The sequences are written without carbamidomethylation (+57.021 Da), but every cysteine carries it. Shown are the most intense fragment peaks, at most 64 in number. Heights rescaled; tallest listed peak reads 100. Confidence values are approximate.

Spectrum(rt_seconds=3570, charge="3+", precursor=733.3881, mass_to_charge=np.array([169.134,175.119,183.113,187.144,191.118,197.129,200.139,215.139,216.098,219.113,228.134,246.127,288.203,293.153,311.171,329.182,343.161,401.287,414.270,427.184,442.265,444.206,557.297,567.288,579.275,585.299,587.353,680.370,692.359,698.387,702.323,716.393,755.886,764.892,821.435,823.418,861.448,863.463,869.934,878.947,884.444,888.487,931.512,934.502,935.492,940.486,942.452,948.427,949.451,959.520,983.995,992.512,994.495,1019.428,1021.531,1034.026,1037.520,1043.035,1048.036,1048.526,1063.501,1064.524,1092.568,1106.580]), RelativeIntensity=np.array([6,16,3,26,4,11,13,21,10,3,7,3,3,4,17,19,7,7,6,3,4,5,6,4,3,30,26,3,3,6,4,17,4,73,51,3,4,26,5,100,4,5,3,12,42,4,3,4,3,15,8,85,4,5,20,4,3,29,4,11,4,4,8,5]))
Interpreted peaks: 175.119 y1 +R, 288.203 y2 +I, 401.287 y3 +I, 587.353 y5 +GE, 716.393 y6 +E, 863.463 y7 +F, 934.502 y8 +A, 1021.531 y9 +S, 1092.568 y10 +A, 878.947 y16++, 935.492 y17++ +I, 992.512 y18++ +N, 1043.035 y19++ +T, 215.139 b2 +IT, 329.182 b3 +N, 442.265 b4 +I, 579.275 b5 +D(+21.98), 692.359 b6 +I, 888.487 b8 +PV, 959.520 b9 +A, 1106.580 b10 +F, 698.387 y6-H2O, 869.934 y16-H2O++, 983.995 y18-NH3++, 1034.026 y19-H2O++, 197.129 b2-H2O, 311.171 b3-H2O, 187.144 a2, 414.270 a4, 191.118 int AF-CO, 200.139 int NI-CO, 216.098 int TN, 219.113 int AF, 228.134 int NI
Rank 1: ITNIDIPVAFASAFEGEIIR + a sodium ion in place of a proton (+21.982 Da) (site open)
Posterior probability: 90%
Precursor neutral mass: 2197.142 Da

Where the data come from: Peptides were produced with trypsin as the protease.